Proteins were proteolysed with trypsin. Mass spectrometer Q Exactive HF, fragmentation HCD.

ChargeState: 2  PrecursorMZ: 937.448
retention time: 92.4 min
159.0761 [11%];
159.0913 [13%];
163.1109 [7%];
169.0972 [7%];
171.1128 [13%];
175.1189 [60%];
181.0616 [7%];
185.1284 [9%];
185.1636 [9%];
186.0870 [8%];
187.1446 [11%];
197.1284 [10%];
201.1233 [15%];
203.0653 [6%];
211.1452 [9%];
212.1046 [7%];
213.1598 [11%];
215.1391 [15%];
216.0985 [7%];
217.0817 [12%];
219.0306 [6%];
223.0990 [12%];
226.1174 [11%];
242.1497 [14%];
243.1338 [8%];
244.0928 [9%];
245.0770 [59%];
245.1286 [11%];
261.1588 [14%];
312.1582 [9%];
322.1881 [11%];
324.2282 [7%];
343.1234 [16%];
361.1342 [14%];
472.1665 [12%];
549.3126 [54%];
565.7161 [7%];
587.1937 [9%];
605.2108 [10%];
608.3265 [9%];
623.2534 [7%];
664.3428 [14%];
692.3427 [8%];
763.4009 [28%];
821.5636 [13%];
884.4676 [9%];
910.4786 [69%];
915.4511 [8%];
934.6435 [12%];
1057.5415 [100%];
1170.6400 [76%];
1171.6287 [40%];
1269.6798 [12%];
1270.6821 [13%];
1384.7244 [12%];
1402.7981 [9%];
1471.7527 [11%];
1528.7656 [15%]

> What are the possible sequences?
DETGSDVLFFVDNIFR [0.99]

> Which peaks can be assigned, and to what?
159.0761 -> int TG, 175.1189 -> y1, 185.1636 -> int VL-CO, 203.0653 -> int SD, 213.1598 -> int VL, 217.0817 -> a2, 245.0770 -> b2, 261.1588 -> int LF, 322.1881 -> y2, 361.1342 -> int TGSD, 472.1665 -> b5-H2O, 549.3126 -> y4, 587.1937 -> b6-H2O, 605.2108 -> b6, 664.3428 -> y5, 763.4009 -> y6, 910.4786 -> y7, 1057.5415 -> y8, 1170.6400 -> y9, 1269.6798 -> y10, 1270.6821 -> y10 M+1, 1384.7244 -> y11, 1471.7527 -> y12, 1528.7656 -> y13

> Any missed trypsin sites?
No, none.

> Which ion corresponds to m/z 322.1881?
The peak at m/z 322.1881 belongs to y2, i.e. the last 2 residues (FR), charge 1+.